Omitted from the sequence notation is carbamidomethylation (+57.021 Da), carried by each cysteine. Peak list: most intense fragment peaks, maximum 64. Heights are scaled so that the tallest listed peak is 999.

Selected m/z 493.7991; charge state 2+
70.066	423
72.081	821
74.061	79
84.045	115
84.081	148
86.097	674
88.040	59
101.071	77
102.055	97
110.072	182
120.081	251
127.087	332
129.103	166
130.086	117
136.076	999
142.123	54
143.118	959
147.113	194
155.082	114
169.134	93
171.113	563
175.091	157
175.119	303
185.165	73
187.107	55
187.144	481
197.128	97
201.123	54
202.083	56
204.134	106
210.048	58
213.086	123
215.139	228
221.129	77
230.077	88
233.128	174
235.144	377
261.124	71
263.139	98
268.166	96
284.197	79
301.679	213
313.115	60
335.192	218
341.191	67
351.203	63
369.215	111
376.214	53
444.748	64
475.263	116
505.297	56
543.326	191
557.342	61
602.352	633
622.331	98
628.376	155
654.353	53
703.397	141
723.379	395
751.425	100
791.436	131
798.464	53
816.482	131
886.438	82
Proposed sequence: AVLTPGITSK (confidence 99%)
Formula: C44H79N11O14
Calculated mass: 985.5808 Da
Error: +2.9 ppm
Intensity explained: 56%
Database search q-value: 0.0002
Source protein: Phospholipase (pld-1, G5EDU3)
Organism: Caenorhabditis elegans
Peak annotations:
  147.113 y1
  335.192 y3
  505.297 y5
  602.352 y6
  301.679 y6^2
  703.397 y7
  816.482 y8
  171.113 b2
  284.197 b3
  129.103 y1-18
  130.086 y1-17
  143.118 a2
  127.087 internal PG-28
  155.082 internal PG
  187.144 internal LT-28
  197.128 internal LT-18
  215.139 internal LT
  268.166 internal PGI
  369.215 internal LTPG
  70.066 P immonium
  72.081 V immonium
  74.061 T immonium
  84.081 K-17 immonium
  86.097 L/I immonium

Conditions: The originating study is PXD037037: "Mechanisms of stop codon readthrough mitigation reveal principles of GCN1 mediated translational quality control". Species in the dataset: Caenorhabditis elegans and Homo sapiens. Peptides were produced with trypsin as the protease. Which instrument and fragmentation? Q Exactive HF and HCD.